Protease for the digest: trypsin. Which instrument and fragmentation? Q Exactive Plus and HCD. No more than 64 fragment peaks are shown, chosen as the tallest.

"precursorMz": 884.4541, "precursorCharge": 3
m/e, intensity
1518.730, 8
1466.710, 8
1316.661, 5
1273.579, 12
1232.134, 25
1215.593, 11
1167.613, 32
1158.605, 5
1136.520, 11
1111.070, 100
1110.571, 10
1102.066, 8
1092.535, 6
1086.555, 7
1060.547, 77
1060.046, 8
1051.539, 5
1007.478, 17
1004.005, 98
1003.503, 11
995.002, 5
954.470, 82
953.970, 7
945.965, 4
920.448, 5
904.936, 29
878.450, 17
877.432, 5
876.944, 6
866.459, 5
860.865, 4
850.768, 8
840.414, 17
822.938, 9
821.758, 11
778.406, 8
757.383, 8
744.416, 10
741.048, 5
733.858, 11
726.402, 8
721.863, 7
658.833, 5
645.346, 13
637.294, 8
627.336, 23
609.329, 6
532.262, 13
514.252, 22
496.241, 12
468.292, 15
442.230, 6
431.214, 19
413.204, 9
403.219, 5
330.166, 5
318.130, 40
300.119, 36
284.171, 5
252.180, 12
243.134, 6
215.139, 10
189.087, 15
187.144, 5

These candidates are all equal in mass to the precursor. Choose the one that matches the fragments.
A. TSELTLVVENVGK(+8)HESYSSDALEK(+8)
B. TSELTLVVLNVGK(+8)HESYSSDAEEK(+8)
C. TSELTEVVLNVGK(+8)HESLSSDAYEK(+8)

Result: A, TSELTLVVENVGK(+8)HESYSSDALEK(+8).

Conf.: 99%
Fragment assignments: 187.144 int(LT-28); 189.087 b2; 215.139 int(LT); 243.134 int(EL); 284.171 y2; 300.119 b3-18; 318.130 b3; 330.166 int(SEL); 403.219 a4; 413.204 b4-18; 431.214 b4; 442.230 int(VVEN); 468.292 y4; 514.252 b5-18; 532.262 b5; 627.336 b6-18; 637.294 y11^2; 645.346 b6; 726.402 b7-18; 733.858 y13^2; 744.416 b7; 757.383 y7; 821.758 y22^3; 822.938 b15^2; 840.414 y15^2; 850.768 y23^3; 866.459 b16^2; 878.450 precursor-18^3; 904.936 y16^2; 920.448 y8; 945.965 y17-17^2; 954.470 y17^2; 995.002 y18-18^2; 1004.005 y18^2; 1007.478 y9; 1051.539 y19-18^2; 1060.547 y19^2; 1092.535 b20^2; 1102.066 y20-18^2; 1111.070 y20^2; 1136.520 y10; 1158.605 y21-18^2; 1167.613 y21^2; 1232.134 y22^2; 1273.579 y11; 1466.710 y13